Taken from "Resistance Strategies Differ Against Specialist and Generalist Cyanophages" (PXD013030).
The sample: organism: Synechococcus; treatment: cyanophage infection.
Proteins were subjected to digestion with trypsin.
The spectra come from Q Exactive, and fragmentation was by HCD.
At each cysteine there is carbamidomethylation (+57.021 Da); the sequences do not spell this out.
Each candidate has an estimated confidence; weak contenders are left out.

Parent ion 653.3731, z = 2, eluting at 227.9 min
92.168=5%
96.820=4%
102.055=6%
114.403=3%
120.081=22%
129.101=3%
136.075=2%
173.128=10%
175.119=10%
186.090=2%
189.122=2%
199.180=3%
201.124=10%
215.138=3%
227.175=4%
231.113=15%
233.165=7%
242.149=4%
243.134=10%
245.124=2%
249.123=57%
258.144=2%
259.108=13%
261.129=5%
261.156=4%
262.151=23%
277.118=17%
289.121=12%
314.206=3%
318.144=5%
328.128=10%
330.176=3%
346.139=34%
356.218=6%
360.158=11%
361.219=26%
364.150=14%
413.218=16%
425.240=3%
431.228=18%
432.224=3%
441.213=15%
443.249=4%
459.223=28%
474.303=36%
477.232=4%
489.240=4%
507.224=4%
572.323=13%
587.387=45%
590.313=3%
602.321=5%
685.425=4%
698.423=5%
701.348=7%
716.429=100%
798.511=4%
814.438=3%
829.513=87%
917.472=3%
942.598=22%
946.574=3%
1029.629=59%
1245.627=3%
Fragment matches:
  102.055 a1
  120.081 F immonium
  173.128 int(SL-CO)
  175.119 y1
  199.180 int(LL-CO)
  201.124 int(SL)
  215.138 int(LE-CO)
  227.175 int(LL)
  243.134 int(LE)
  245.124 y2-NH3
  249.123 a2
  259.108 b2-H2O
  262.151 y2
  277.118 b2
  314.206 int(SLL)
  346.139 b3-H2O
  356.218 int(LLE)
  361.219 y3
  364.150 b3
  443.249 int(SLLE)
  459.223 b4-H2O
  474.303 y4
  477.232 b4
  587.387 y5
  590.313 b5
  698.423 y6-H2O
  701.348 b6-H2O
  716.429 y6
  814.438 b7-H2O
  829.513 y7
  942.598 y8
  1029.629 y9
Call: EFSLLELLVSR (prob. 0.99)
Mods: none | Monoisotopic mass: 1304.7340 Da | Error: -1.8 ppm | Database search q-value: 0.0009 | Neutral mass: 1304.732 Da